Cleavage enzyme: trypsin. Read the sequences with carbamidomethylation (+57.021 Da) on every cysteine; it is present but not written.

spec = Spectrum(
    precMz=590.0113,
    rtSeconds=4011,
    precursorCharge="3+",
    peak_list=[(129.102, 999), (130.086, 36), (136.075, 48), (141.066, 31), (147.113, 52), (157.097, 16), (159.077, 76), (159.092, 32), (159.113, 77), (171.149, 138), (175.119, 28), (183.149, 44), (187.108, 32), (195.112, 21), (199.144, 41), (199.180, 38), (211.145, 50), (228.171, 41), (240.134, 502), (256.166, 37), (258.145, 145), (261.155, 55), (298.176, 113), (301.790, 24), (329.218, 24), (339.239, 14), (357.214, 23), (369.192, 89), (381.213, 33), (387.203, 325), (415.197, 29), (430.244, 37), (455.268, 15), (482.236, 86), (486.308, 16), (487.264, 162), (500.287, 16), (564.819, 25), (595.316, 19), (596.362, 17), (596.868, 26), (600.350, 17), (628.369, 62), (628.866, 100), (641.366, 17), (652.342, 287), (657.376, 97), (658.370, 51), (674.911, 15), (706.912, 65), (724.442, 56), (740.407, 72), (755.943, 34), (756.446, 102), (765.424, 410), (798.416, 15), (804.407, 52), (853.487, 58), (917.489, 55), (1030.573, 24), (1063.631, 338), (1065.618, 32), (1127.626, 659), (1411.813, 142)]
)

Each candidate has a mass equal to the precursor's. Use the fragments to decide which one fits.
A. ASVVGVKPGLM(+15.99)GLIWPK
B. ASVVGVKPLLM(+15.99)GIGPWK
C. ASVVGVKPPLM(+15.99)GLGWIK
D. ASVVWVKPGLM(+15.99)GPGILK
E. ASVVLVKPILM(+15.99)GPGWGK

Option B, ASVVGVKPLLM(+15.99)GIGPWK.

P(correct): 99%
Fragment assignments:
- 129.10: y1-H2O
- 1127.63: y10
- 240.13: b3-H2O
- 1063.63: y10-CH4SO
- 487.26: y4
- 258.15: b3
- 1411.81: y13
- 657.38: y6
- 159.08: b2
- 740.41: y7-CH4SO
- 628.37: y11++
- 853.49: y8-CH4SO
- 917.49: y8
- 147.11: y1
- 804.41: y7
- 256.17: internal VVG
- 430.24: y3
- 130.09: y1-NH3
- 755.94: y14++
- 159.09: imm W
- 141.07: b2-H2O
- 1030.57: y9
- 329.22: a4
- 357.21: b4
- 600.35: y5
- 596.36: y11-CH4SO++
- 641.37: internal PLLM(+15.99)GI
- 339.24: internal KPL